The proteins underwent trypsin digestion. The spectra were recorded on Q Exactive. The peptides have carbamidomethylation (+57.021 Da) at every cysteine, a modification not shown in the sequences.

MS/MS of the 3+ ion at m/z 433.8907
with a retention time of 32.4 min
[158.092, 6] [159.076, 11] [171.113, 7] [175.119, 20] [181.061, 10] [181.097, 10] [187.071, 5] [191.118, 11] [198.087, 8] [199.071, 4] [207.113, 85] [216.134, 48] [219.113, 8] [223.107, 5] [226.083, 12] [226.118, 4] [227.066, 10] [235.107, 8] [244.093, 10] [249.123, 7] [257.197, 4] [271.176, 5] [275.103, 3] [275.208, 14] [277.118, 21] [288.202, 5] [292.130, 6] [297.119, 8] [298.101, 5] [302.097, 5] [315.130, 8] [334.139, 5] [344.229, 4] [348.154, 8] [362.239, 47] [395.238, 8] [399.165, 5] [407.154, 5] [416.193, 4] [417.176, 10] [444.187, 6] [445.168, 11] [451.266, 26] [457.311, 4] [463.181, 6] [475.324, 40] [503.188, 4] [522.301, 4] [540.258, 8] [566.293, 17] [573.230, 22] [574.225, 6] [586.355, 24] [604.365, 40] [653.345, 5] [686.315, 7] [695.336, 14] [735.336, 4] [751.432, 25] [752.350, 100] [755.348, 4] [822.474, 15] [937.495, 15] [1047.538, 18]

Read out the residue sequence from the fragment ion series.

The precursor has m/z 433.8907 and charge 3+, which gives a neutral mass of 1298.650 Da.

The y series goes from the C-terminus, and its starting value is water plus a proton (19.018):
y2 275.208: +256.190 = possibly K + K
y3 362.239: +87.031 = S
y4 475.324: +113.085 = L/I
y5 604.365: +129.041 = E
y6 751.432: +147.067 = F
y7 822.474: +71.042 = A
y8 937.495: +115.021 = D
MH+ exceeds the last y ion by 362.16, corresponding to residues not identified by this step

Partial sequence: {362.16}DAFELS{256.190}. Mass does not tell L from I, so L stands for either.

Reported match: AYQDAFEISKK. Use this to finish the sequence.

AYQ weighs 362.159, for the gap of 362.16.
KK weighs 256.190, for the gap of 256.190.
Whole peptide: calculated 1298.651 Da, measured 1298.650.

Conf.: confident, 99%
Identified fragments: 207.113 -> a2, 235.107 -> b2, 257.197 -> y2-H2O, 275.208 -> y2, 315.130 -> internal QDA, 334.139 -> internal DAF, 344.229 -> y3-H2O, 348.154 -> internal AFE, 362.239 -> y3, 407.154 -> internal YQD, 457.311 -> y4-H2O, 463.181 -> internal DAFE, 475.324 -> y4, 586.355 -> y5-H2O, 604.365 -> y5, 751.432 -> y6, 822.474 -> y7, 937.495 -> y8, 1047.538 -> y9-H2O